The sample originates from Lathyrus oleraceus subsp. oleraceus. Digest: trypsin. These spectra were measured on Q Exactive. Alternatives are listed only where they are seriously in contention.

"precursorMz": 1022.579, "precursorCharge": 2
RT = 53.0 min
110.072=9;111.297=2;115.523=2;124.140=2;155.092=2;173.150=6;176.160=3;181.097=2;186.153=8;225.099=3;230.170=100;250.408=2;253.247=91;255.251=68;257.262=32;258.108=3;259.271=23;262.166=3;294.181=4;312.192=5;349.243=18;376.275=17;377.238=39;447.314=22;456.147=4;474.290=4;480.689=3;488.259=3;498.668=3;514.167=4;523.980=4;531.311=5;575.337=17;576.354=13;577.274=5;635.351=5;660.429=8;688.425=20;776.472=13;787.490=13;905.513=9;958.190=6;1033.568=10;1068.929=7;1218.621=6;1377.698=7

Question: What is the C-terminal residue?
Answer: Lysine (K).

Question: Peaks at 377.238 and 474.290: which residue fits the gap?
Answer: With a residue mass of 97.053, proline (P) matches the gap of 97.052.

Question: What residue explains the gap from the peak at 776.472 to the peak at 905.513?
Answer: The peaks are 129.041 apart, matching glutamate (E) with residue mass 129.043.

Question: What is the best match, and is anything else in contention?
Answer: [+229.1629]-FPTLVSHQESLEAK[+229.1629]
P(correct): 0.99

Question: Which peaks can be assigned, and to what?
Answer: cleaved tag (230.170), b1 (377.238), y2 (447.314), b4 (688.425), a1 (349.243), y1 (376.275), b3 (575.337), y5 (776.472), b5 (787.490), y3 (576.354), y7 (1033.568), y6 (905.513), imm H (110.072), a4 (660.429), int(PTL) (312.192), int(PTLVSH) (635.351), b2 (474.290), int(PTL-H2O) (294.181)

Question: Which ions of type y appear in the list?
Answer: y1, y2, y3, y5, y6 and y7.

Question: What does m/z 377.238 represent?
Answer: The ion observed at m/z 377.238 is b1. It represents the first residue (F), charge 1+.

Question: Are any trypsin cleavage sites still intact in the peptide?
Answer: None were missed.